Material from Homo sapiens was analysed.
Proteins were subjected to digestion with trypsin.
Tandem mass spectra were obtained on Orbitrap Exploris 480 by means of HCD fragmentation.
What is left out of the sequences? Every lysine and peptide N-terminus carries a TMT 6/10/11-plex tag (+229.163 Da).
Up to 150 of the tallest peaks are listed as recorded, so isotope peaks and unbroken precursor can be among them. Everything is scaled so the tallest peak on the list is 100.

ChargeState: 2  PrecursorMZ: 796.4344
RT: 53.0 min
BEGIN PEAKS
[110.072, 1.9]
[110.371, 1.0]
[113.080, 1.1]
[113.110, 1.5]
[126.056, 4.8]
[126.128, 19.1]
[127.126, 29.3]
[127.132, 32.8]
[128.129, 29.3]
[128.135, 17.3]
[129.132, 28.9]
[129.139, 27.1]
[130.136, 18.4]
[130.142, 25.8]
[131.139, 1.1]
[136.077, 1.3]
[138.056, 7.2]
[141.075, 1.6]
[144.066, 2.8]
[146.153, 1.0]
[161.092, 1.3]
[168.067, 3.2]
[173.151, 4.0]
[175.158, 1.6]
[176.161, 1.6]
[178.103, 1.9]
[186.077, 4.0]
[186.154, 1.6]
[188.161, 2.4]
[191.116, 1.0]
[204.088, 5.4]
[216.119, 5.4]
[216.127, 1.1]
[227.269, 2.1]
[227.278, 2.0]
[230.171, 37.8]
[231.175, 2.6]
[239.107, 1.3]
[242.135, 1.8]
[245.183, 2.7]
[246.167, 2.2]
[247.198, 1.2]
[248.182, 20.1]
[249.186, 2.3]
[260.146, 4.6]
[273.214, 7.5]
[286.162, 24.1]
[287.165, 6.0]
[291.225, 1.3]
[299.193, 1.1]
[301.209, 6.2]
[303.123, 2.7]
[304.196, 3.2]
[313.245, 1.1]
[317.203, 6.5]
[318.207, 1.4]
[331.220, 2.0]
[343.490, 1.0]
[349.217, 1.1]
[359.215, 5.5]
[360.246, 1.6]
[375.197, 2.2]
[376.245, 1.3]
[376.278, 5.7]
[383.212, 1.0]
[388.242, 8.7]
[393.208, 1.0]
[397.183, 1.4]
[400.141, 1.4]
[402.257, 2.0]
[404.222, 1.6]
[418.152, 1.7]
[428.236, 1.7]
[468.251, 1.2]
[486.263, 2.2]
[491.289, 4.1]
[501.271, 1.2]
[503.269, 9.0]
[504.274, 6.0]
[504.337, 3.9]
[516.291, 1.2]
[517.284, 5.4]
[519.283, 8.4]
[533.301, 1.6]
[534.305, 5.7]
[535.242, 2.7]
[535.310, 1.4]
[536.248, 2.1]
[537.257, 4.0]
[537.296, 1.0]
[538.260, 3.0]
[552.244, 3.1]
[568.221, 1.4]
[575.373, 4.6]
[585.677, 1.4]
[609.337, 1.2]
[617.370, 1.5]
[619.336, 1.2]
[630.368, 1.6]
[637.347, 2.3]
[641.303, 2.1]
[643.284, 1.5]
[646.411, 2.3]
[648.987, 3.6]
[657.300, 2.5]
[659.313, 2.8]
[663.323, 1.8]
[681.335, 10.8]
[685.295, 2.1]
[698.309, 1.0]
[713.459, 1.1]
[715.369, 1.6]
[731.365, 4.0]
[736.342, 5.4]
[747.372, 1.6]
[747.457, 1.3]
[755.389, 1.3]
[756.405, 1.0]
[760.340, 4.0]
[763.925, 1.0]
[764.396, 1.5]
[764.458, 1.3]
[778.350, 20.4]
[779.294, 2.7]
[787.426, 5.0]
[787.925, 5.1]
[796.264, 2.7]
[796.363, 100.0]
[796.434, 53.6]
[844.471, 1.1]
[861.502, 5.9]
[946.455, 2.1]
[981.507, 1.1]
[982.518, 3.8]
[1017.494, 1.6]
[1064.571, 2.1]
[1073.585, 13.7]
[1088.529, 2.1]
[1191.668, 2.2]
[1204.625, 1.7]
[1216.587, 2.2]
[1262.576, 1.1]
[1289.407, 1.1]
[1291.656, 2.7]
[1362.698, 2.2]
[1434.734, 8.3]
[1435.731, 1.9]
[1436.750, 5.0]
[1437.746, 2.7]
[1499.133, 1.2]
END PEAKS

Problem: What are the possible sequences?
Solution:
1. ASMPDNTAAQK [near certain, 99%]

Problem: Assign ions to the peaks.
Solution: 376.28 = y1; 504.34 = y2; 575.37 = y3; 646.41 = y4; 747.46 = y5; 861.50 = y6; 1073.59 = y8; 537.30 = y8++; 1204.63 = y9; 1291.66 = y10; 301.21 = b1; 388.24 = b2; 519.28 = b3; 731.37 = b5; 946.46 = b7; 1017.49 = b8; 1088.53 = b9; 1216.59 = b10; 844.47 = y6-NH3; 501.27 = b3-H2O; 273.21 = a1; 360.25 = a2; 491.29 = a3; 787.43 = precursor-H2O++; 796.43 = precursor++; 230.17 = cleaved tag; 126.13 = reporter; 127.13 = reporter; 127.13 = reporter; 128.13 = reporter; 128.14 = reporter; 129.13 = reporter; 129.14 = reporter; 130.14 = reporter; 130.14 = reporter; 131.14 = reporter; 231.18 = cleaved tag isotope; 787.93 = precursor-H2O++ isotope

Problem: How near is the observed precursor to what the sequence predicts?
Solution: Against the calculated m/z of 796.4293, the error is +6.3 ppm.

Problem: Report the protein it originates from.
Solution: Myosin-11 (MYH11, P35749), residues 370 to 380 (not unique: other genes encoding it, 1).